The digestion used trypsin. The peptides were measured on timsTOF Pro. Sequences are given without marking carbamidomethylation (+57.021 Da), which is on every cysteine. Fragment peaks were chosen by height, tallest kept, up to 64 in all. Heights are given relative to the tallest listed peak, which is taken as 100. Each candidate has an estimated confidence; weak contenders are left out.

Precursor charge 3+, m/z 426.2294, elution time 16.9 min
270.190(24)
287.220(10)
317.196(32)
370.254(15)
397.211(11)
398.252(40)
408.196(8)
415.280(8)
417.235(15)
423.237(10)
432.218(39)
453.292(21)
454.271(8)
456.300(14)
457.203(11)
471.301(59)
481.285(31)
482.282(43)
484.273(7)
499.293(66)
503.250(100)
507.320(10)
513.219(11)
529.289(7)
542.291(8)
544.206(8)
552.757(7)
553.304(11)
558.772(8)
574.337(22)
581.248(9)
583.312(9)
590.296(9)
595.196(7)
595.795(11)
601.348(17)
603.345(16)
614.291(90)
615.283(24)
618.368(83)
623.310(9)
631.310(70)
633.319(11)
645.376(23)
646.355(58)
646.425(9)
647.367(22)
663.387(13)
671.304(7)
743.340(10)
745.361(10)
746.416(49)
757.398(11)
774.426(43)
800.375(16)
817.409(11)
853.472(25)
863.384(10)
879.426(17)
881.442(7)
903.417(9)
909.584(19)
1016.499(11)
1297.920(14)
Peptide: RIQTFQADAAR
Match probability: 99%
Mods: none
Formula: C54H89N19O17
Matched intensity: 55%
Cleavages seen: 7 of 10
Measured neutral mass: 1275.666 Da
Residues the ladder does not order: R1-I2, A9-R11
Fragment annotation: y(5) 503.250, y(6)-NH3 614.291, a(5) 618.368, y(6) 631.310, b(4) 499.293, a(4) 471.301, b(5) 646.355, b(6) 774.426, b(3) 398.252, y(4) 432.218, y(3) 317.196, b(4)-H2O 481.285, b(2) 270.190, y(8) 879.426, a(3) 370.254, b(6)-NH3 757.398, b(7)(2+) 423.237